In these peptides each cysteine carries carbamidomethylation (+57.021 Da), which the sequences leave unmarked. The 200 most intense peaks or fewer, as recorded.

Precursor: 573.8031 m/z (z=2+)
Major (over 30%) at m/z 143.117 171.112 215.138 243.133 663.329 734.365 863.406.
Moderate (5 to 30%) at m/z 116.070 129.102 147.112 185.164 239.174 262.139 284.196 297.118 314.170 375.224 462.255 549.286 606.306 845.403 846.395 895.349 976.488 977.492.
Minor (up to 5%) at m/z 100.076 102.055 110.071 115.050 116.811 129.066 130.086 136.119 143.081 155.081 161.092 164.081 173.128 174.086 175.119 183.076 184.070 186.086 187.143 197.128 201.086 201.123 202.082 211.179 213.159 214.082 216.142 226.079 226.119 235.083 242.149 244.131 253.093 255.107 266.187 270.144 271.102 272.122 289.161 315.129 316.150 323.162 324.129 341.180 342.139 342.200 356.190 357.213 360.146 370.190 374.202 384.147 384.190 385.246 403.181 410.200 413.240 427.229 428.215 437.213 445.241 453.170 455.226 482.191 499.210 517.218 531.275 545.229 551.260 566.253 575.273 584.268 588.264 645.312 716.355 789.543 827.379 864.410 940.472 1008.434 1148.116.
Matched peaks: 143.12 [a2+], 734.37 [y8+], 171.11 [b2+], 663.33 [y7+], 863.41 [y9+], 215.14 [int(LE-CO)], 243.13 [int(LE)], 262.14 [y2+], 976.49 [y10+], 462.26 [y4+], 284.20 [b3+], 375.22 [y3+], 147.11 [y1+], 606.31 [y6+], 845.40 [y9-H2O+], 549.29 [y5+], 185.16 [int(VL-CO)], 129.10 [y1-H2O+], 977.49 [y10+ M+1], 314.17 [int(LEA)], 130.09 [y1-NH3+], 102.06 [immonium E], 716.36 [y8-H2O+], 201.09 [int(EA)], 183.08 [int(EA-H2O)], 413.24 [b4+], 173.13 [int(SL-CO)], 316.15 [int(SLD)], 645.31 [y7-H2O+], 213.16 [int(VL)], 186.09 [int(AGG)], 403.18 [int(SSLD)], 323.16 [y7-H2O++], 129.07 [int(AG)], 315.13 [int(EAGG)], 385.25 [a4+], 202.08 [int(GGS)], 342.20 [int(VLE)], 115.05 [int(GG)], 201.12 [int(SL)], 184.07 [int(GGS-H2O)], 531.28 [y5-H2O+], 216.14 [int(LE-CO) M+1], 357.21 [y3-H2O+], 266.19 [b3-H2O+], 244.13 [y2-H2O+], 864.41 [y9+ M+1]
Best candidate: AVLEAGGSSLDK 0.99
Modifications: none
Formula: C48H83N13O19
Calculated monoisotopic mass: 1145.5928 Da
Precursor mass error: -1.0 ppm
Cleavages seen: 10 of 11
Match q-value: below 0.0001
Protein: Uncharacterized protein (HMPREF9195_02206, A0AA87NK78)
Neutral mass: 1145.592 Da
Order not shown by the fragments: A1-V2

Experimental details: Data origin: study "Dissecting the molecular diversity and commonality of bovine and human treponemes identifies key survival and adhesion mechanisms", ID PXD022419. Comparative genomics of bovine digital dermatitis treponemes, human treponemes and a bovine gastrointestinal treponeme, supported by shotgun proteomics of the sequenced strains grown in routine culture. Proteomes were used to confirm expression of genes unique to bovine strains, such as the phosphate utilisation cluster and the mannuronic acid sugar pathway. Experimental condition: material: cell pellet. The peptides result from digestion with trypsin. Spectra were acquired on Q Exactive.